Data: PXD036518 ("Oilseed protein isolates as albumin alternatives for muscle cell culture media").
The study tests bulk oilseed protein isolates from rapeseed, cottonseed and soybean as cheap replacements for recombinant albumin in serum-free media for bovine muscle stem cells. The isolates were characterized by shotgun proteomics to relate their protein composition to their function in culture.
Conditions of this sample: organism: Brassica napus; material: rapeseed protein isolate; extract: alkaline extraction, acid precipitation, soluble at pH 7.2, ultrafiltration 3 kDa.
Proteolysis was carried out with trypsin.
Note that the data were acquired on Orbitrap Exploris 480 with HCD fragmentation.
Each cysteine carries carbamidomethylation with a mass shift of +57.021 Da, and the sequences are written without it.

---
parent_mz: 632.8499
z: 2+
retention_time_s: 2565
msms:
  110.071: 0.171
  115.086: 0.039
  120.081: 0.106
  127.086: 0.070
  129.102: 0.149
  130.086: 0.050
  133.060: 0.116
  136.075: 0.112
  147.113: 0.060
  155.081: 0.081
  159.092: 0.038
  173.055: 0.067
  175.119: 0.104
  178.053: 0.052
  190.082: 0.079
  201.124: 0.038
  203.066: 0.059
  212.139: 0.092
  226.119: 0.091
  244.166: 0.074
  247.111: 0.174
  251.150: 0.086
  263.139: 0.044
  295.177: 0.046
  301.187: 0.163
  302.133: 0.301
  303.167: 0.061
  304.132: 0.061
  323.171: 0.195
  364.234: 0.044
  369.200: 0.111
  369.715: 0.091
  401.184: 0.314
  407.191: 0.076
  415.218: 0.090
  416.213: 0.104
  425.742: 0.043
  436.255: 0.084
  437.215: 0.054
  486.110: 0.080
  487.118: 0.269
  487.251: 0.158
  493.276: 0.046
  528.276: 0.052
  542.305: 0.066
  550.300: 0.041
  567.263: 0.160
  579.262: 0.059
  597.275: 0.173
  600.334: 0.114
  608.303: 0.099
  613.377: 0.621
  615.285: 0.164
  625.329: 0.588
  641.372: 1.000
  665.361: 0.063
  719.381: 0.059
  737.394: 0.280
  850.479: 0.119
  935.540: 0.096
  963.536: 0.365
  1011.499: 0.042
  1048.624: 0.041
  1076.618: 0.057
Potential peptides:
#1 SDVLIHIAN[Deamidated]GPK | 0.99
Molecular formula: C56H93N15O18; Calculated mass: 1263.6823 Da; Share of listed intensity explained: 26%; Cleavages seen: 10 of 11; Measured neutral mass: 1263.685 Da
Peak assignments: {"y1": 147.113, "y2": 244.166, "y3": 301.187, "y4": 416.213, "y5": 487.251, "y6": 600.334, "y7": 737.394, "y7²⁺": 369.200, "y8": 850.479, "y8²⁺": 425.742, "b2": 203.066, "b3": 302.133, "b4": 415.218, "b6": 665.361, "y1-H2O": 129.102, "y1-NH3": 130.086, "int(LIH)": 364.234, "int(HIAN[Deamidated])": 437.215, "immonium H": 110.071}